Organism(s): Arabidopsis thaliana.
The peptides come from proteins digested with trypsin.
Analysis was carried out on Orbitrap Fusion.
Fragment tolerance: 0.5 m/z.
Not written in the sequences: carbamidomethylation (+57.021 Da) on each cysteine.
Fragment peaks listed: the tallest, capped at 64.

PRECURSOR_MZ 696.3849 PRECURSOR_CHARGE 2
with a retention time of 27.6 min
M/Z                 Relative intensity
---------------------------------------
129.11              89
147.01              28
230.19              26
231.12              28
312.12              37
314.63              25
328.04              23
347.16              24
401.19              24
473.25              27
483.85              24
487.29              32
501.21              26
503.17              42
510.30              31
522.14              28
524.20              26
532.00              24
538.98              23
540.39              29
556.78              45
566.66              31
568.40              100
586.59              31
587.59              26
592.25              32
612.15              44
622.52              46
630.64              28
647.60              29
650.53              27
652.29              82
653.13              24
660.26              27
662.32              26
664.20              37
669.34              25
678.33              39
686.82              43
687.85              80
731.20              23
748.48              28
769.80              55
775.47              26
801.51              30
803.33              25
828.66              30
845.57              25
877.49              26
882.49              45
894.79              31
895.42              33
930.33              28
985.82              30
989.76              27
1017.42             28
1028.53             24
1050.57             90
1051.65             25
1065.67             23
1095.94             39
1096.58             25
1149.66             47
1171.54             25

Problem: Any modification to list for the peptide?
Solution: No, there is none to report.

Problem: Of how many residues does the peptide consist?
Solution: Length: 12 residues.

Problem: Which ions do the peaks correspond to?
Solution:
147.01,y1 +K
347.16,y3 +VT
510.30,y4 +Y
1050.57,y9
1149.66,y10 +V
882.49,b8
129.11,y1-H2O
230.19,y2-H2O
231.12,y2-NH3
877.49,y7-NH3
1028.53,b9-NH3
1051.65,y9 M+1

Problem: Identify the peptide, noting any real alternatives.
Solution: KNVGVQQQYVTK
Match confidence: near certain
Competing matches: none found